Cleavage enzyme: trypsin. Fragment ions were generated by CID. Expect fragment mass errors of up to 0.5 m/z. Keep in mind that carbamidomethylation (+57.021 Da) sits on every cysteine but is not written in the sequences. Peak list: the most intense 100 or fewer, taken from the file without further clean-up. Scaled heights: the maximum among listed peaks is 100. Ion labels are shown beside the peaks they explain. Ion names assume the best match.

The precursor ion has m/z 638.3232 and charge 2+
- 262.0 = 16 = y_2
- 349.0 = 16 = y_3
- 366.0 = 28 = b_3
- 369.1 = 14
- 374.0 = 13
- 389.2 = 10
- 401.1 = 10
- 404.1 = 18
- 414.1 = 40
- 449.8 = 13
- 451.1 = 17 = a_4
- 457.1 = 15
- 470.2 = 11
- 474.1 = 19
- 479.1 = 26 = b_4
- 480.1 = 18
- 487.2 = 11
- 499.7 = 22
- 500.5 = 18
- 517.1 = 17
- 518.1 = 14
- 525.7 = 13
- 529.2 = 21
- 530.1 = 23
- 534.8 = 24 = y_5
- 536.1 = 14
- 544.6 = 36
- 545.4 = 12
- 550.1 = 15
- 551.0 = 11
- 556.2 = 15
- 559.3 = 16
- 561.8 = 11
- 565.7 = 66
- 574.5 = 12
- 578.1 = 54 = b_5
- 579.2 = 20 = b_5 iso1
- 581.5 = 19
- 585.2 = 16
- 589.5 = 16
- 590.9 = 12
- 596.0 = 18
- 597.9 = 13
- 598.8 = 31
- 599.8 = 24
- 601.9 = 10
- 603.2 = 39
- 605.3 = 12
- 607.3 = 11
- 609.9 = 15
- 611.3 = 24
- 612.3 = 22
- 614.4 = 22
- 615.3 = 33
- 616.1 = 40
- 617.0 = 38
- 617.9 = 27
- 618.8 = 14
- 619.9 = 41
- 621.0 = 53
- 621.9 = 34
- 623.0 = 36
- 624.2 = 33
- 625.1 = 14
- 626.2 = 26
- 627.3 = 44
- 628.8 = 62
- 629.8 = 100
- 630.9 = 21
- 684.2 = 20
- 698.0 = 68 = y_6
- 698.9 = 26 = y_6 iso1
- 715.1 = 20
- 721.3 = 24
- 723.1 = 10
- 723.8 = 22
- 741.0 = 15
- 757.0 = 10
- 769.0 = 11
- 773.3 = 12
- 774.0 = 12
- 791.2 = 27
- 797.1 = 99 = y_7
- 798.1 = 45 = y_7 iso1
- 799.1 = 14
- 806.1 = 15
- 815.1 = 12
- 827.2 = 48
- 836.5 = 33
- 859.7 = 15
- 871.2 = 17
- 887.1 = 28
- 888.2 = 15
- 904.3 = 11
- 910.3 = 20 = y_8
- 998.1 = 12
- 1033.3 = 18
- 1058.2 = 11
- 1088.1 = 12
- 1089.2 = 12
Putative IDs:
1. FAFIVYDASSR (0.99)
Cleavages seen: 6 of 10
Measured neutral mass: 1274.632 Da